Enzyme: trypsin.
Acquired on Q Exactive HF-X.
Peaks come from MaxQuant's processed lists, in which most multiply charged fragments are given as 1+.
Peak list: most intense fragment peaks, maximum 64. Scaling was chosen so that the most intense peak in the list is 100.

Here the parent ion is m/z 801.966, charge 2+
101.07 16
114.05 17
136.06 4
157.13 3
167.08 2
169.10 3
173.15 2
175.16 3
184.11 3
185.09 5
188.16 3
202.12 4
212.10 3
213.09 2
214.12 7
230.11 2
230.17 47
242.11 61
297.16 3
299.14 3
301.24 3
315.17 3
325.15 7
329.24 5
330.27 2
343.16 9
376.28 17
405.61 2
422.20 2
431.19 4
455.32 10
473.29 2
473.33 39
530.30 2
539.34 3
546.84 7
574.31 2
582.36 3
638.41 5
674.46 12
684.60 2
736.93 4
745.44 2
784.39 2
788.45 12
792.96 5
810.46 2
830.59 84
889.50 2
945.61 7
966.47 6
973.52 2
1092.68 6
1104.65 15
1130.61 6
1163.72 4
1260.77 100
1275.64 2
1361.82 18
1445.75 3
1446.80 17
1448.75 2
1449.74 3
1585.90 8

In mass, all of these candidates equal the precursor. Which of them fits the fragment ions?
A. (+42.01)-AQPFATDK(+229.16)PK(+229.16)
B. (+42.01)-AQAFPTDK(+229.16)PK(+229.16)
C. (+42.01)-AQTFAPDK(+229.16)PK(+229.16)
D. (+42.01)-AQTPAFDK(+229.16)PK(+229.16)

D.

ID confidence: 0.99
Assigned peaks: {"101.07": "immonium Q", "114.05": "b1", "169.10": "internal PA", "202.12": "internal QT-CO", "212.10": "internal QT-H2O", "214.12": "a2", "230.11": "internal QT", "230.17": "intact tag", "242.11": "b2", "315.17": "a3", "325.15": "b3-H2O", "343.16": "b3", "376.28": "y1", "422.20": "b4-H2O", "431.19": "internal PAFD", "455.32": "y2-H2O", "473.29": "internal DK(+229.16)", "473.33": "y2", "546.84": "y5 2+", "582.36": "y6 2+", "736.93": "y9-NH3 2+", "745.44": "y9 2+", "788.45": "internal PAFDK(+229.16)", "792.96": "p-H2O 2+", "830.59": "y3", "945.61": "y4", "1092.68": "y5", "1130.61": "b8", "1163.72": "y6", "1260.77": "y7", "1361.82": "y8"}